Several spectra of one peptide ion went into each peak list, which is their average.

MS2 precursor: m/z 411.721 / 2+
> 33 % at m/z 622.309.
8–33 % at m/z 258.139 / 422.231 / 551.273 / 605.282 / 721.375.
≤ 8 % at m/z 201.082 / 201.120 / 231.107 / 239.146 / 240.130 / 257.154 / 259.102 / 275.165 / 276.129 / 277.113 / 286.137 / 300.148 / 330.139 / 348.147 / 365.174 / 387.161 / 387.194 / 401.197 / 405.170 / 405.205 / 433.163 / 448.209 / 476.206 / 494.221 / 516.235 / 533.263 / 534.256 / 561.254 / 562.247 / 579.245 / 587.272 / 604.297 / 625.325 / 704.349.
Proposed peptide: TVAEFQK - high, 99%
Intensity explained: 86%; Backbone bonds with an ion: 5 of 6; Residues whose order the peaks leave open: Q6-K7
Assigned peaks:
m/z 275.165: y2
m/z 422.231: y3
m/z 551.273: y4
m/z 622.309: y5
m/z 721.375: y6
m/z 201.120: b2
m/z 401.197: b4
m/z 257.154: y2-18
m/z 258.139: y2-17
m/z 405.205: y3-17
m/z 533.263: y4-18
m/z 604.297: y5-18
m/z 605.282: y5-17
m/z 704.349: y6-17
m/z 201.082: int(AE)
m/z 259.102: int(EF-18)
m/z 276.129: int(FQ)
m/z 277.113: int(EF)
m/z 300.148: int(VAE)
m/z 330.139: int(AEF-18)
m/z 348.147: int(AEF)
m/z 387.161: int(EFQ-18)
m/z 405.170: int(EFQ)
m/z 476.206: int(AEFQ)

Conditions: Taxon: Zea mays. Fragmented using CID.